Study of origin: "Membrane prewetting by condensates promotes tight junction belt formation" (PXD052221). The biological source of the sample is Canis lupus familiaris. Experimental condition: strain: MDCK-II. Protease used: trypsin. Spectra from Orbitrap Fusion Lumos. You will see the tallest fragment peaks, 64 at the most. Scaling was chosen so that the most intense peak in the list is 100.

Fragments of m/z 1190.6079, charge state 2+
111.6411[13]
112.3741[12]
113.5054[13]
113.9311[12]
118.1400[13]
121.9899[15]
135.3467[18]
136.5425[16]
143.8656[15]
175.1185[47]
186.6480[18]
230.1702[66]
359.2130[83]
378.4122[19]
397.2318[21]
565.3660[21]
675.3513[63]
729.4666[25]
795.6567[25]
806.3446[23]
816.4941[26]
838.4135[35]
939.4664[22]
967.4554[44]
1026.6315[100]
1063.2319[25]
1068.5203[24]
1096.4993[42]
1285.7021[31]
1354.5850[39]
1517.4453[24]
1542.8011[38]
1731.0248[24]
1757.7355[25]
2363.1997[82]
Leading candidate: [+229.1629]-ETTNYEEEEPLSVTQLLR (near certain, 99%)
Modified residues: a TMT 6/10/11-plex tag on the N-terminus; Chemical formula: C100[13C]4H167N24[15N]O38; Mass error: +0.2 ppm; Cleavages seen: 9 of 17; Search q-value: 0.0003; Protein match: ADAM metallopeptidase domain 9 (ADAM9, A0A8C0N948); Protein positions: 204-221; Precursor neutral mass: 2379.201 Da
Peaks accounted for:
* 175.12 = y1
* 729.47 = y6
* 816.49 = y7
* 1026.63 = y9
* 1542.80 = y13
* 359.21 = b1
* 675.35 = b4
* 838.41 = b5
* 967.46 = b6
* 1096.50 = b7
* 1354.59 = b9
* 939.47 = a6
* 230.17 = tag ion